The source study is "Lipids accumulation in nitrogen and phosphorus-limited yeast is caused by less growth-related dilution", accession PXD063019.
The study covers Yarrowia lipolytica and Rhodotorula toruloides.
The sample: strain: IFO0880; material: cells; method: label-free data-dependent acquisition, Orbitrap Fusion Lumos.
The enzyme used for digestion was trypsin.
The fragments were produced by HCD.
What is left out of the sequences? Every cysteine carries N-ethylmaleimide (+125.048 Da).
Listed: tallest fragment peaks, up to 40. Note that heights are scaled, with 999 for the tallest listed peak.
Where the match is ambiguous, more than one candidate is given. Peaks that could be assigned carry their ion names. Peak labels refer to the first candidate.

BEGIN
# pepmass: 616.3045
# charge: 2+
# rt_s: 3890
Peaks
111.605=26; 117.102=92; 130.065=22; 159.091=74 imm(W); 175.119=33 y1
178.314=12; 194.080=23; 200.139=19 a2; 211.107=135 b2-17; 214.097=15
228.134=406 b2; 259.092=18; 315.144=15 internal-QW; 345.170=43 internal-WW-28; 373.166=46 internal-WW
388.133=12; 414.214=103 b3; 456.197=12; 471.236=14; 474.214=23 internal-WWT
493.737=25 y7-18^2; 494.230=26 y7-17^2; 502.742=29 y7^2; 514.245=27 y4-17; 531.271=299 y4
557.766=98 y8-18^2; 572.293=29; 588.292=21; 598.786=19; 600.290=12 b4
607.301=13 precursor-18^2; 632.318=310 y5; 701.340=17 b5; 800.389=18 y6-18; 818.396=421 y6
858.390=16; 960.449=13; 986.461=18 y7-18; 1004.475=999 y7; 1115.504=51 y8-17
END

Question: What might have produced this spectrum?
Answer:
1. VQWWTPMQR [99%]